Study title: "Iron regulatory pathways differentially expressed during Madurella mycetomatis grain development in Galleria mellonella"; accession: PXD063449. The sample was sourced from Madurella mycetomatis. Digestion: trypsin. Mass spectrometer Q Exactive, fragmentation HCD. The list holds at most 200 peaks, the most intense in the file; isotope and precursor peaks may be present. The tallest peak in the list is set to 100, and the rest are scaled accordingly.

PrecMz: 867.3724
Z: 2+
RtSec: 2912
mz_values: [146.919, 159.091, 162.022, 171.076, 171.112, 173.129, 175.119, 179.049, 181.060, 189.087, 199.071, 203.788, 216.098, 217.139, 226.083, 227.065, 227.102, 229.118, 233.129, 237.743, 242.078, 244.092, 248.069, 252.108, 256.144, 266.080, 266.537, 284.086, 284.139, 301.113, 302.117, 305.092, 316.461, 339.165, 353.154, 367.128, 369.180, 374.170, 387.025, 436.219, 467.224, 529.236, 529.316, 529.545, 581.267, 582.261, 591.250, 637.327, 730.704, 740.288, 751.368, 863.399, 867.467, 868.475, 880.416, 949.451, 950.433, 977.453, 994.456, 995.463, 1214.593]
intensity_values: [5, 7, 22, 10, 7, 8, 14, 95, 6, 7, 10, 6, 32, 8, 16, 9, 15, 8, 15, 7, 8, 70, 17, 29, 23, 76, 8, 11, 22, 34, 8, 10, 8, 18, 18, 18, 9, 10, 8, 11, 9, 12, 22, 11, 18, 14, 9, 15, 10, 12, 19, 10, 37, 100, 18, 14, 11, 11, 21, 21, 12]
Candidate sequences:
* NEGIDLTHNPEFTSC(+57.02) [0.99]
Modified residues: carbamidomethylation on C15 | Calculated mass: 1732.7363 Da | Mass error: -3.5 ppm | Cleavages seen: 7 of 14 | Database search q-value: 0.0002 | From protein: Lysine--tRNA ligase (MMYC01_200066, A0A150ASN7) | Location: 341-355 | Cleavage: one end was not made by the enzyme | Residues the ladder does not order: N1-E2, I4-H8, P10-F12
Peak assignments: 179.049 (y1) | 266.080 (y2) | 244.092 (b2) | 301.113 (b3) | 216.098 (a2) | 252.108 (internal HN) | 995.463 (b9 M+1) | 994.456 (b9) | 880.416 (b8) | 367.128 (y3) | 353.154 (internal THN) | 248.069 (y2-H2O) | 226.083 (b2-H2O) | 227.102 (internal PE) | 740.288 (y6) | 284.086 (b3-NH3) | 374.170 (internal PEF) | 171.076 (internal TS-H2O) | 467.224 (internal DLTH) | 227.065 (b2-NH3) | 302.117 (b3 M+1) | 229.118 (internal ID) | 189.087 (internal TS) | 171.112 (internal GI)